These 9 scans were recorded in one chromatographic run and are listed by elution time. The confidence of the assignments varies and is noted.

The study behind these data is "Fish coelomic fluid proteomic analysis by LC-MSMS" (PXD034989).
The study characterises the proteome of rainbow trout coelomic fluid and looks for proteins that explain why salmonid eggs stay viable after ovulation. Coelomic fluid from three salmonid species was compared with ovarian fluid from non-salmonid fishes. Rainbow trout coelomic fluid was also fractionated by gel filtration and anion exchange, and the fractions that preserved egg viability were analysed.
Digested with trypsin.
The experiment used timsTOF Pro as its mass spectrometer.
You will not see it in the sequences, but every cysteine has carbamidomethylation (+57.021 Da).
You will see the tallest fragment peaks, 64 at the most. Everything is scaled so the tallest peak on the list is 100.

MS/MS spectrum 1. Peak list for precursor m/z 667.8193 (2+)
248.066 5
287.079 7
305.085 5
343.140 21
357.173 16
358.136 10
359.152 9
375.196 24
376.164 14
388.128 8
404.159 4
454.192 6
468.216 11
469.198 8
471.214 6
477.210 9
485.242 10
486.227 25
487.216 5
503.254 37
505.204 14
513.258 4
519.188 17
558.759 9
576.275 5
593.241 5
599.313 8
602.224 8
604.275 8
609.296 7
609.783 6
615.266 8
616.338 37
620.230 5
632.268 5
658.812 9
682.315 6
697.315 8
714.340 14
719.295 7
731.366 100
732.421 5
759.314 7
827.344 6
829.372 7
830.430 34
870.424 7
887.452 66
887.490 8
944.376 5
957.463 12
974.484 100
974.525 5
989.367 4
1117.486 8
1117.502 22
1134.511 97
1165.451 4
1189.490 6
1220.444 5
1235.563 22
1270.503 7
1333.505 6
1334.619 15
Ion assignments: y3 +NNK at 375.20, y4 +Q at 503.25, y5 +I at 616.34, y6 +D at 731.37, y7 +V at 830.43, y8 +G at 887.45, y9 +S at 974.48, y10 +C at 1134.51, y11 +T at 1235.56, b5 at 505.20, b6 +V at 604.28, b7 +D at 719.30, y4-H2O at 485.24, y4-NH3 at 486.23, y5-NH3 at 599.31, y6-NH3 at 714.34, y8-NH3 at 870.42, y9-NH3 at 957.46, y10-NH3 at 1117.49, y10-H2O^2+ at 558.76, b3-H2O at 343.14, a5 at 477.21, a6 at 576.28, p-H2O^2+ at 658.81, internal-CS at 248.07, internal-DIQ at 357.17, internal-SGVD at 359.15, internal-CSGV at 404.16, internal-DIQN at 471.21
Suggested sequence: VTCSGVDIQNNK
Assignment confidence: 0.99
Calculated mass: 1333.6296 Da; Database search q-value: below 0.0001

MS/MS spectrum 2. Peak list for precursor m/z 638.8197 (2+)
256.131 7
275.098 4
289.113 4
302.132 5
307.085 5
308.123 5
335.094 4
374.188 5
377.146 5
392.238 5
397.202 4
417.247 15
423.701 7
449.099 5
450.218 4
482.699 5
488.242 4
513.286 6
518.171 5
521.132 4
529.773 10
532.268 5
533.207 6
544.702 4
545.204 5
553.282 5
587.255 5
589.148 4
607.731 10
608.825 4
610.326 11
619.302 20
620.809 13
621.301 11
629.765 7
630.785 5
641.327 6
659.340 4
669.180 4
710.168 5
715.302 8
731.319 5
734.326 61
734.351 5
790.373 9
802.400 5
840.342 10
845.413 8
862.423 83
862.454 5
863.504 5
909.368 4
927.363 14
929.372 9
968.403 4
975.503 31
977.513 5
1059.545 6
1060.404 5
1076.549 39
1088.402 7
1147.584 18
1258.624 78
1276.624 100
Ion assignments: y3 +LER at 417.25, y4 +D at 532.27, y5 +S at 619.30, y6 +D at 734.33, y7 +K at 862.42, y8 +L at 975.50, y9 +T at 1076.55, y10 +A at 1147.58, b3 +EAT at 302.13, y9-H2O^2+ at 529.77, b4-H2O at 397.20, p at 1276.62
Suggested sequence: EATLKDSDLER
Assignment confidence: 0.99
Calculated mass: 1275.6307 Da; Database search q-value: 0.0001

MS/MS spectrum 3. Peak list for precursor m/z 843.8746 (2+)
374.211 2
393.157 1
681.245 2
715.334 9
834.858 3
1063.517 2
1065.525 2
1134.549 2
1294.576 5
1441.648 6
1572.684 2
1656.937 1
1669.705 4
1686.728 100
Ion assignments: y11 at 1063.52, y12 +A at 1134.55, y13 +C at 1294.58, y14 +F at 1441.65, y15 +M at 1572.68, b3 +NMF at 393.16, b6 +CAG at 681.25, p-H2O^2+ at 834.86, p at 1686.73
Suggested sequence: NMFCAGLKAGGSDACK
Assignment confidence: 0.90
Calculated mass: 1685.7324 Da; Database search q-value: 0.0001

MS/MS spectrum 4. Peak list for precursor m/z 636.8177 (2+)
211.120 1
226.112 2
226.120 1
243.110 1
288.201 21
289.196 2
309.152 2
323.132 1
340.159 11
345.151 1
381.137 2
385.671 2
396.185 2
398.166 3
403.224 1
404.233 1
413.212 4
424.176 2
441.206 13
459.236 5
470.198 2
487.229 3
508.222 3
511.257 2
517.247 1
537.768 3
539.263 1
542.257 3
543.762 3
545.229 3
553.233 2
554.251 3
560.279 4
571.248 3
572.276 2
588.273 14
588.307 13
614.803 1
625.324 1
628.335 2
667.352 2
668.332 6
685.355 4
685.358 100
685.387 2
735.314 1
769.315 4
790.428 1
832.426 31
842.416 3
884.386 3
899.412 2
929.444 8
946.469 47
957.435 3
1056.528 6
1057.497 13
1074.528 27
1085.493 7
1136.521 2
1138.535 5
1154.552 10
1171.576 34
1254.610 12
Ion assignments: y2 +LR at 288.20, y3 +D at 403.22, y5 +NA at 588.31, y6 +P at 685.36, y7 +F at 832.43, y8 +N at 946.47, y9 +Q at 1074.53, y9^2+ at 537.77, y10 +P at 1171.58, b4 at 441.21, b5 +F at 588.27, y6-H2O at 667.35, y6-NH3 at 668.33, y8-NH3 at 929.44, y9-NH3 at 1057.50, y10-NH3 at 1154.55, b3-H2O at 309.15, b4-NH3 at 424.18, b5-NH3 at 571.25, a4 at 413.21, a5 at 560.28, internal-PQN at 340.16, internal-PNAD at 398.17, internal-PQNF at 487.23
Suggested sequence: TPQNFPNADLR
Assignment confidence: 0.99
Calculated mass: 1271.6258 Da; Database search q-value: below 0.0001

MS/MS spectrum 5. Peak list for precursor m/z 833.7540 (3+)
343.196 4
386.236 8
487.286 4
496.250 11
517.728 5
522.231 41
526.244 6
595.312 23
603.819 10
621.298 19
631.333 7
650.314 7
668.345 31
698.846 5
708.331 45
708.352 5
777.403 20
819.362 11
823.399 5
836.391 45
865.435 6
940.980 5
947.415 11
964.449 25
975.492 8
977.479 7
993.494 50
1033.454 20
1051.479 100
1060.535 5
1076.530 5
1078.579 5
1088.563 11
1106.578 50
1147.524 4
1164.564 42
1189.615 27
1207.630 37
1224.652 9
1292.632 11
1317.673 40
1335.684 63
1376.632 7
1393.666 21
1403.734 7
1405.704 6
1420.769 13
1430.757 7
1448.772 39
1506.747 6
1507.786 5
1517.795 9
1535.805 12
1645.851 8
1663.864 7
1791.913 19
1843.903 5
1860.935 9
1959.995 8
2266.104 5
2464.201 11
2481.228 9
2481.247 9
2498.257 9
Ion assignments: y4 at 522.23, y5 +V at 621.30, y6 +S at 708.33, y7 +Q at 836.39, y8 +Q at 964.45, y9 +S at 1051.48, y9^2+ at 526.24, y10 +I at 1164.56, y11 +Q at 1292.63, y12 +T at 1393.67, y13 +I at 1506.75, b4 at 386.24, b5 +T at 487.29, b7 +SG at 631.33, b9 +FS at 865.44, b10 +Q at 993.49, b11 +I at 1106.58, b12 +T at 1207.63, b13 +Q at 1335.68, b13^2+ at 668.35, b14 +I at 1448.77, b15 +S at 1535.81, b16 +Q at 1663.86, b17 +Q at 1791.91, b21 at 2266.10, y7-NH3 at 819.36, y8-NH3 at 947.42, y9-NH3^2+ at 517.73, y10-NH3 at 1147.52, y12-NH3 at 1376.63, b10-H2O at 975.49, b11-H2O at 1088.56, b12-H2O at 1189.62, b12-H2O^2+ at 595.31, b13-H2O at 1317.67, b14-H2O at 1430.76, b15-H2O at 1517.80, b16-H2O at 1645.85, b18-H2O at 1860.94, b19-H2O at 1960.00, a11 at 1078.58, a14 at 1420.77, internal-QIT at 343.20
Suggested sequence: KTGVTSGFSQITQISQQSVCQSK
Assignment confidence: 0.99
Calculated mass: 2498.2435 Da; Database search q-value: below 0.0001

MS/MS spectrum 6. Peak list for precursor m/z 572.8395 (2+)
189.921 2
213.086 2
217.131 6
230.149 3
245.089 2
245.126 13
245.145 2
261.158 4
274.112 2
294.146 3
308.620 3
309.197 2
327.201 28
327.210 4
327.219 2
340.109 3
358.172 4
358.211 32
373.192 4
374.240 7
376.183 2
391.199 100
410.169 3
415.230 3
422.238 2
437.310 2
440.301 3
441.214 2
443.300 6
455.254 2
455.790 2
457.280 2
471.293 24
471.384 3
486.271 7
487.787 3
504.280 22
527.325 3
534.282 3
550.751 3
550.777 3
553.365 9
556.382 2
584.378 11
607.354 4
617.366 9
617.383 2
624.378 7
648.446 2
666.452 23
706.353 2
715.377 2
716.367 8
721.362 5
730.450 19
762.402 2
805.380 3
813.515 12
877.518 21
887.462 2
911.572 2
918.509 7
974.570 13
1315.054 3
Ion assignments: y2 +M[Oxidation]K at 294.15, y3 +P at 391.20, y4 +I at 504.28, y5 +I at 617.37, y6 +I at 730.45, y7 +F at 877.52, y8 +P at 974.57, y8^2+ at 487.79, b4 at 415.23, y2-CH4SO at 230.15, y3-CH4SO at 327.20, y4-H2O at 486.27, y5-CH4SO at 553.37, y6-CH4SO at 666.45, y7-CH4SO at 813.52, y8-CH4SO^2+ at 455.79, internal-PFI at 358.21, internal-FII at 374.24, internal-IIIP at 437.31, internal-VPFI at 457.28, internal-PFII at 471.29, internal-PFIII at 584.38
Suggested sequence: AVPFIIIPM[Oxidation]K
Assignment confidence: 0.99
Calculated mass: 1143.6726 Da; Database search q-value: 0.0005

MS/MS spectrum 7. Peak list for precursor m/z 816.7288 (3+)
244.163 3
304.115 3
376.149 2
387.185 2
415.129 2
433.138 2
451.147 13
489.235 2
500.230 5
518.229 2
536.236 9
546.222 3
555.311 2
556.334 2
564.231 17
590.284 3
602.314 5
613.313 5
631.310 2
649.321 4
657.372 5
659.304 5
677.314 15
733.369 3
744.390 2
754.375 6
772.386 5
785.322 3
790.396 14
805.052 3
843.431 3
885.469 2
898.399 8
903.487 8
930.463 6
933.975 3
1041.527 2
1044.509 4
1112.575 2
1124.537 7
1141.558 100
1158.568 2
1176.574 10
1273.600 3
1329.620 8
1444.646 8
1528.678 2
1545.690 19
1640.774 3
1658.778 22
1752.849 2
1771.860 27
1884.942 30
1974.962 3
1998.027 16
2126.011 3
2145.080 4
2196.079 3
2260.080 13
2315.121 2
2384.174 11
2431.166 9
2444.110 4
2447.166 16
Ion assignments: y2 +PK at 244.16, y5 +YHL at 657.37, y7 +GE at 843.43, y8 +S at 930.46, y9 +N at 1044.51, y10 +P at 1141.56, y12 +GM at 1329.62, y13 +D at 1444.65, y14 +T at 1545.69, y15 +L at 1658.78, y16 +L at 1771.86, y17 +I at 1884.94, y18 +I at 1998.03, y19 +M[Oxidation] at 2145.08, y20 +D at 2260.08, b3 +STD at 304.12, b4 +M[Oxidation] at 451.15, b5 +I at 564.23, b6 +I at 677.31, b7 +L at 790.40, b8 +L at 903.49, b11 +TDG at 1176.57, y10-NH3 at 1124.54, y14-NH3 at 1528.68, y15-H2O at 1640.77, y17-H2O^2+ at 933.98, y20-CH4SO at 2196.08, b4-H2O at 433.14, b5-CH4SO at 500.23, b5-H2O at 546.22, b6-CH4SO at 613.31, b6-H2O at 659.30, b7-H2O at 772.39, b8-H2O at 885.47, b11-CH4SO at 1112.58, b11-H2O at 1158.57, a5 at 536.24, a6 at 649.32, internal-DM[Oxidation]I at 376.15, internal-LTDG at 387.19, internal-DM[Oxidation]II at 489.24
Suggested sequence: STDM[Oxidation]IILLTDGMPNSGEYHLPK
Assignment confidence: 0.99
Calculated mass: 2447.1712 Da; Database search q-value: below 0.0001

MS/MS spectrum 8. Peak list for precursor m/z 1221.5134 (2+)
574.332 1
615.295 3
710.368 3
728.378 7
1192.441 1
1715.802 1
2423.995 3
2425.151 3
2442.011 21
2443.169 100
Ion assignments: y10 at 1192.44, p at 2442.01
Suggested sequence: TSYNLNDVLTEM[Oxidation]GMTDM[Oxidation]FGDR
Assignment confidence: 0.20
Also possible: TSYNLNDVLTEM[Oxidation]GM[Oxidation]TDMFGDR (prob. 0.20); TSYNLNDVLTEMGM[Oxidation]TDM[Oxidation]FGDR (prob. 0.20); other (prob. 0.40)
Localization is not certain.

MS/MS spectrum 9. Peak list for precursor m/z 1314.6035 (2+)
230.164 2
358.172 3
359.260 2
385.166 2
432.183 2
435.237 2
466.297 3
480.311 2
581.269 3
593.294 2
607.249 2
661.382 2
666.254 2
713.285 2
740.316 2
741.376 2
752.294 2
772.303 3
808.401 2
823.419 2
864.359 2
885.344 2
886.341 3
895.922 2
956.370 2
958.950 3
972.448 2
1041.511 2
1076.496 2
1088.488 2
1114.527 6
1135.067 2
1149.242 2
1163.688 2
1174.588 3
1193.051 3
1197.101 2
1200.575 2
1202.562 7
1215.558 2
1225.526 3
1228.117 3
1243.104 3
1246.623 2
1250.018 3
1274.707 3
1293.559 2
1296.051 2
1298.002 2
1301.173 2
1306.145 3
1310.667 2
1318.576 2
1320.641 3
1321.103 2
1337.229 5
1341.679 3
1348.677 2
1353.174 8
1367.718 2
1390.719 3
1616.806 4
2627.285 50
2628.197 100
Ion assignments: y3 +PYR at 435.24, y5 +GT at 593.29, y14^2+ at 808.40, b6 at 607.25, b8 +YD at 885.34, b9 +A at 956.37, y11-NH3 at 1225.53, y19-NH3^2+ at 1076.50, b7-H2O at 752.29, p at 2628.20
Suggested sequence: DGMGVFYDAGLLFESNTAFGTPYR
Assignment confidence: 0.90
Calculated mass: 2627.2002 Da; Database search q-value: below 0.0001